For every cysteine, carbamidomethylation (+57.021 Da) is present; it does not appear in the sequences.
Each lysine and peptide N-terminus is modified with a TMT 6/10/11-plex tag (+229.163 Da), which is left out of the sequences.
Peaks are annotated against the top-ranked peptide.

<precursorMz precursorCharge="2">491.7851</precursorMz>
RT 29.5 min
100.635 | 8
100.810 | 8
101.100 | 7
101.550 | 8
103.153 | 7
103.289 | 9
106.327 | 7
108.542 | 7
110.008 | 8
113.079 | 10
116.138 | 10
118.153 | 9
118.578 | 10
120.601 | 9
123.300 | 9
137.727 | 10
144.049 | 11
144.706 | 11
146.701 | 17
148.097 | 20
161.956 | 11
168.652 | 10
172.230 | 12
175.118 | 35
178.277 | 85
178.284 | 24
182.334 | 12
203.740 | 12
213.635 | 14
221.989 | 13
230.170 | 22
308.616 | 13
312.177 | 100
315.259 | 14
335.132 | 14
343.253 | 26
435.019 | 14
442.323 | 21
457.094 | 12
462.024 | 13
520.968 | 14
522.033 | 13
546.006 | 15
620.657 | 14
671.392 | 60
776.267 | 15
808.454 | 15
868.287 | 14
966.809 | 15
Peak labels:
* 175.118 = y1 +R
* 312.177 = y2 +H
* 343.253 = b1 +L
* 442.323 = b2 +V
* 671.392 = b5 +GGD
* 808.454 = b6 +H
* 315.259 = a1
* 230.170 = cleaved tag
Proposed peptide: LVGGDHR
Reliability: 85%
Other contenders: none
Mods: only the fixed ones
Theoretical neutral mass: 981.5559 Da
Intensity explained: 35%
Cleavages seen: 4 of 6
Source protein: Apoptosis inhibitor of macrophage (CD5L, W8VYQ1)
Measured neutral mass: 981.556 Da

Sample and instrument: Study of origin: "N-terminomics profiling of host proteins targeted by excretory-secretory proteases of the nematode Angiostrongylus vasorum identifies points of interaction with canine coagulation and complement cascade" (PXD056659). Organisms in this study: Canis lupus familiaris and Angiostrongylus vasorum. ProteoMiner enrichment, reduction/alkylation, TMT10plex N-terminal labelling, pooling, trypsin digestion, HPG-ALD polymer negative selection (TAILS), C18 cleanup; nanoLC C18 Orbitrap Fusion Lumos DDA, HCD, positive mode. Sample conditions: material: serum; health: healthy; tmt channels: Angiostrongylus vasorum ESP-treated and PBS control, 5 dogs each; extract: post-polymer N-terminal peptides (TAILS). For digestion, trypsin was used. How were the spectra acquired? On Orbitrap Fusion Lumos, using HCD.